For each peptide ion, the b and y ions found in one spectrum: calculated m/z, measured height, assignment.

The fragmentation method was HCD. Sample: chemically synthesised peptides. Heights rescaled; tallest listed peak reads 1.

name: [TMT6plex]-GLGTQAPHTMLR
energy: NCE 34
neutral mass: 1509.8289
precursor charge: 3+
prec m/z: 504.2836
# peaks
175.119 | 0.170 y1
287.192 | 0.030 b1
288.203 | 0.040 y2
329.179 | 0.320 y5++
377.705 | 0.560 y6++
400.276 | 0.120 b2
413.224 | 0.070 y7++
419.243 | 0.120 y3
457.297 | 0.300 b3
496.280 | 0.070 b8++
520.291 | 0.540 y4
546.804 | 0.060 b9++
558.345 | 0.470 b4
612.324 | 0.030 b10++
612.830 | 0.030 y11++
657.350 | 0.400 y5
668.866 | 0.020 b11++
686.403 | 0.690 b5
754.403 | 1.000 y6
757.441 | 0.460 b6
825.440 | 0.180 y7
854.493 | 0.020 b7
953.499 | 0.030 y8

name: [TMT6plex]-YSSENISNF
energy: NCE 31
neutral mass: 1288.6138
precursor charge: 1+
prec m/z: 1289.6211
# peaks
393.234 | 0.200 b1
480.266 | 0.150 b2
567.298 | 0.130 b3
696.340 | 0.380 b4
810.383 | 1.000 b5
923.467 | 0.480 b6
1010.499 | 0.250 b7
1124.542 | 0.180 b8

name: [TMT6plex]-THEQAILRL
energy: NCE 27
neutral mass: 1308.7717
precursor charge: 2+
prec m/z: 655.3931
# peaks
288.203 | 0.120 y2
331.218 | 0.510 b1
398.711 | 0.300 b5++
401.287 | 0.080 y3
455.253 | 0.330 b6++
468.277 | 0.230 b2
490.288 | 0.090 y8++
511.795 | 0.200 b7++
585.408 | 0.150 y5
589.846 | 1.000 b8++
597.319 | 0.600 b3
713.467 | 0.520 y6
725.378 | 0.120 b4
796.415 | 0.090 b5
842.509 | 0.180 y7
909.499 | 0.160 b6
979.568 | 0.370 y8
1022.583 | 0.070 b7

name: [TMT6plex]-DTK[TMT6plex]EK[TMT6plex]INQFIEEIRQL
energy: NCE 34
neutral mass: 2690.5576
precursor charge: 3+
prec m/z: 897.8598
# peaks
132.102 | 0.047 y1
260.160 | 0.071 y2
345.197 | 0.541 b1
416.262 | 0.271 y3
446.245 | 0.082 b2
466.776 | 0.094 b4++
529.346 | 1.000 y4
645.405 | 0.424 b5++
658.388 | 0.294 y5
701.947 | 0.306 b6++
758.969 | 0.294 b7++
787.431 | 0.235 y6
803.503 | 0.071 b3
822.998 | 0.400 b8++
880.517 | 0.129 y12++
896.532 | 0.435 b9++
900.515 | 0.165 y7
932.545 | 0.177 b4
953.074 | 0.235 b10++
1017.596 | 0.318 b11++
1047.583 | 0.153 y8
1082.117 | 0.400 b12++
1123.667 | 0.047 y14++
1138.659 | 0.118 b13++
1174.191 | 0.200 y15++
1175.642 | 0.153 y9
1289.685 | 0.212 y10
1402.769 | 0.094 y11

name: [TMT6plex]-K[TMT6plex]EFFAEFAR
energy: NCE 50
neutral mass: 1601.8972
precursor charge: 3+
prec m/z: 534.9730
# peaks
175.119 | 1.000 y1
246.156 | 0.140 y2
294.218 | 0.100 b1++
358.739 | 0.600 b2++
393.224 | 0.340 y3
432.273 | 0.500 b3++
505.807 | 0.400 b4++
522.267 | 0.060 y4
541.326 | 0.210 b5++
587.428 | 0.030 b1
593.304 | 0.120 y5
605.847 | 0.080 b6++
716.471 | 0.020 b2
740.373 | 0.070 y6
863.539 | 0.020 b3
887.441 | 0.070 y7
1010.608 | 0.020 b4
1016.484 | 0.030 y8
1081.645 | 0.010 b5

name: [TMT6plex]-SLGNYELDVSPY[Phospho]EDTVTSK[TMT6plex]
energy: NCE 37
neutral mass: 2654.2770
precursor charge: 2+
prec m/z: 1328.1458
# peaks
317.202 | 0.370 b1
376.276 | 0.560 y1
430.286 | 0.290 b2
463.308 | 0.540 y2
487.308 | 0.120 b3
564.355 | 0.660 y3
601.351 | 0.450 b4
663.424 | 0.170 y4
764.472 | 0.540 y5
879.498 | 0.150 y6
893.457 | 0.460 b6
1006.541 | 0.210 b7
1121.568 | 1.000 b8
1220.636 | 0.350 b9
1307.668 | 0.250 b10
1348.624 | 0.330 y9
1435.656 | 0.180 y10
1534.724 | 0.140 y11

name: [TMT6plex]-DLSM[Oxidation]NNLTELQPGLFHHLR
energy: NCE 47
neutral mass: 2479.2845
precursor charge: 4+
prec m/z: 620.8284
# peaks
175.119 | 0.420 y1
281.664 | 0.100 y4++
288.203 | 0.250 y2
345.197 | 1.000 b1
355.198 | 0.060 y5++
425.262 | 0.400 y3
440.251 | 0.070 y7++
458.281 | 0.740 b2
488.777 | 0.130 y8++
545.313 | 0.980 b3
562.321 | 0.380 y4
692.349 | 0.250 b4
709.389 | 0.270 y5
724.394 | 0.020 y12++
806.392 | 0.080 b5
822.473 | 0.070 y6
879.495 | 0.180 y7
920.435 | 0.070 b6
976.548 | 0.720 y8
1104.606 | 0.030 y9
1217.690 | 0.020 y10

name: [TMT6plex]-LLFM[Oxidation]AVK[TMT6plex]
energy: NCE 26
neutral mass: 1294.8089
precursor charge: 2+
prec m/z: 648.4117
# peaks
343.254 | 1.000 b1
347.212 | 0.030 y4++
376.276 | 0.750 y1
420.746 | 0.020 y5++
456.338 | 0.990 b2
475.344 | 0.280 y2
477.288 | 0.030 y6++
546.381 | 0.360 y3
603.407 | 0.750 b3
693.417 | 0.310 y4
750.442 | 0.240 b4
821.479 | 0.190 b5
840.485 | 0.560 y5
920.548 | 0.320 b6
953.569 | 0.560 y6

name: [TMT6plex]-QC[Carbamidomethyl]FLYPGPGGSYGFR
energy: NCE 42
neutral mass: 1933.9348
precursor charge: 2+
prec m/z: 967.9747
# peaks
175.119 | 0.480 y1
322.187 | 0.050 y2
358.229 | 0.880 b1
379.209 | 0.130 y3
518.259 | 1.000 b2
542.272 | 0.100 y4
579.272 | 0.010 y11++
629.304 | 0.050 y5
665.328 | 0.820 b3
686.326 | 0.050 y6
743.347 | 0.030 y7
778.412 | 0.480 b4
840.400 | 0.100 y8
897.421 | 0.090 y9
941.475 | 0.150 b5
994.474 | 0.410 y10
1095.549 | 0.030 b7
1157.537 | 0.080 y11
1270.621 | 0.050 y12
1417.690 | 0.030 y13
1577.721 | 0.020 y14

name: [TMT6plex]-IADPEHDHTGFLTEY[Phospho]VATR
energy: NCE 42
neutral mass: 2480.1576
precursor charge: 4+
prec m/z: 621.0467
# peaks
175.119 | 0.260 y1
276.167 | 0.150 y2
343.254 | 0.130 b1
347.204 | 0.330 y3
382.191 | 0.020 b8+++
414.291 | 0.100 b2
415.874 | 0.010 b9+++
434.881 | 0.020 b10+++
446.272 | 0.200 y4
446.740 | 0.020 b6++
504.253 | 0.130 b7++
529.318 | 1.000 b3
572.783 | 0.100 b8++
623.307 | 0.040 b9++
626.371 | 0.020 b4
651.817 | 0.160 b10++
689.302 | 0.200 y5
725.352 | 0.060 b11++
755.414 | 0.090 b5
818.344 | 0.100 y6
892.473 | 0.020 b6
919.392 | 0.110 y7
1007.500 | 0.070 b7
1032.476 | 0.010 y8

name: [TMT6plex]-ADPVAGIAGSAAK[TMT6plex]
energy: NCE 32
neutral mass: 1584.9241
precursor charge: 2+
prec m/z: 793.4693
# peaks
301.207 | 0.090 b1
376.276 | 0.190 y1
416.234 | 1.000 b2
447.313 | 0.080 y2
513.287 | 0.030 b3
518.350 | 0.050 y3
585.856 | 0.010 y11++
605.382 | 0.040 y4
612.355 | 0.100 b4
662.403 | 0.150 y5
683.393 | 0.090 b5
733.441 | 0.190 y6
740.414 | 0.080 b6
846.525 | 0.040 y7
853.498 | 0.090 b7
903.546 | 0.160 y8
924.535 | 0.050 b8
974.583 | 0.120 y9
981.557 | 0.020 b9
1068.589 | 0.030 b10
1073.652 | 0.010 y10
1139.626 | 0.030 b11
1170.704 | 0.570 y11
1210.663 | 0.050 b12
1285.731 | 0.050 y12

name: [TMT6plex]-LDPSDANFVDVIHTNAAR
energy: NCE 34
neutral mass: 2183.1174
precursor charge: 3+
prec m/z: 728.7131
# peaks
175.119 | 0.090 y1
335.175 | 0.310 y6++
343.254 | 0.110 b1
391.717 | 0.100 y7++
431.236 | 0.170 y4
441.251 | 0.120 y8++
458.281 | 0.750 b2
498.765 | 0.080 y9++
532.284 | 0.500 y5
548.299 | 0.080 y10++
642.366 | 0.190 b4
669.343 | 0.930 y6
757.393 | 0.730 b5
782.427 | 0.520 y7
828.430 | 0.520 b6
881.495 | 0.290 y8
942.473 | 1.000 b7
996.522 | 0.860 y9
1089.541 | 0.270 b8
1095.591 | 0.290 y10
1242.659 | 0.100 y11
1303.637 | 0.200 b10
1515.789 | 0.090 b12